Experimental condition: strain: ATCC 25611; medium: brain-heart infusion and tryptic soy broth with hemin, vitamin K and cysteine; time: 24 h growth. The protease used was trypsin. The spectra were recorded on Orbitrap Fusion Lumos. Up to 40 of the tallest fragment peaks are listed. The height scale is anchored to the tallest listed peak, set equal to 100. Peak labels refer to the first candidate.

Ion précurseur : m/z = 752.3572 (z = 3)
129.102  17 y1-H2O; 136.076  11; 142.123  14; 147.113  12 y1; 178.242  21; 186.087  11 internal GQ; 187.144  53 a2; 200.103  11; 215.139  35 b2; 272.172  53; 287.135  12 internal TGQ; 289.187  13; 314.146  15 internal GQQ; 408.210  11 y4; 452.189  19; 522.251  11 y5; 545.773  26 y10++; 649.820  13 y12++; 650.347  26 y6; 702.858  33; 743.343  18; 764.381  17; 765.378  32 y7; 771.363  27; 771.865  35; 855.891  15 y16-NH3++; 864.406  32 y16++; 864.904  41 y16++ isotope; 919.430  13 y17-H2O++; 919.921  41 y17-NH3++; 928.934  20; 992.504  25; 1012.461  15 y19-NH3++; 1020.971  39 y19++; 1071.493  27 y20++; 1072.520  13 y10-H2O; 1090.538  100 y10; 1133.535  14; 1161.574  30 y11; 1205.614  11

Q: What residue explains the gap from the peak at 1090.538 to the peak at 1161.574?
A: The distance between the peaks is 71.036, which fits the residue mass of alanine (A), 71.037.

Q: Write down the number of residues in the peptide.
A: Residue count: 21.

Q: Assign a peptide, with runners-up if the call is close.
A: LTGQQWGADHAPEVDKNSSSK
Probability: 0.99

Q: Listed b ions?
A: b2.

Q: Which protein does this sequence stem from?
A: TonB-dependent receptor (CTM50_08075, A0A2D3NC41), residues 120 to 140; the same sequence is also encoded elsewhere (other genes: 12).

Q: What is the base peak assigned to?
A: m/z 1090.538 is labelled y10, which refers to the last 10 residues (PEVDKNSSSK), charge 1+.